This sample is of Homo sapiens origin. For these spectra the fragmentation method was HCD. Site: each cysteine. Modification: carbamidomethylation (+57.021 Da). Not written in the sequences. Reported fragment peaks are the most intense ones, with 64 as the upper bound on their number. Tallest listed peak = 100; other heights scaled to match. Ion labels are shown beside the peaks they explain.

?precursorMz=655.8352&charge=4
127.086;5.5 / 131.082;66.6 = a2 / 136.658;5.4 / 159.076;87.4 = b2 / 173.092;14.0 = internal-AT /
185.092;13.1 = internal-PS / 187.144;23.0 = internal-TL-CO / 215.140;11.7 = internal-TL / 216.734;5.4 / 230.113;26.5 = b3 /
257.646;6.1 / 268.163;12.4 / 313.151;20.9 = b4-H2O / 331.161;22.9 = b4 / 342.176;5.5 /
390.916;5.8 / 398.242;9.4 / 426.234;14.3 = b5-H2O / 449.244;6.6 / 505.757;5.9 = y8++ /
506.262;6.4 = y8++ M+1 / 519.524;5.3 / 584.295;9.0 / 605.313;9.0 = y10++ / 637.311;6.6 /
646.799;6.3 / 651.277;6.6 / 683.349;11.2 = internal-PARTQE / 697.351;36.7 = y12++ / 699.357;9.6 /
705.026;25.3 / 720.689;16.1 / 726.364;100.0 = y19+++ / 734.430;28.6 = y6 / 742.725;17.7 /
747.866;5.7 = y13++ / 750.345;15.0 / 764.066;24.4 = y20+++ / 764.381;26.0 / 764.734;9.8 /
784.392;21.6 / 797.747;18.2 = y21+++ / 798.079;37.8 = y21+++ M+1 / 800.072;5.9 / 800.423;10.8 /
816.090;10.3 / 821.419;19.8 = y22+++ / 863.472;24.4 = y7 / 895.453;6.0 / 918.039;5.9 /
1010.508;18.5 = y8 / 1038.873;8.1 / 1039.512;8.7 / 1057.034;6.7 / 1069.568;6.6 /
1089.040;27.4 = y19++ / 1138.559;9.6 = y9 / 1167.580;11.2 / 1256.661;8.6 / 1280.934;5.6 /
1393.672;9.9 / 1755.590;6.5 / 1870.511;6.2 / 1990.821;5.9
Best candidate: SAATLPARTQETPSAQM[Oxidation]EGFLNRK
Probability: 90%
Modified residues: oxidation on M17
Formula: C110H182N34O38S
Precursor mass error: +1.6 ppm
Backbone bonds with an ion: 11 of 23
Residues the ladder does not order: S1-A2, P6-E11, P13-S14, G19-K24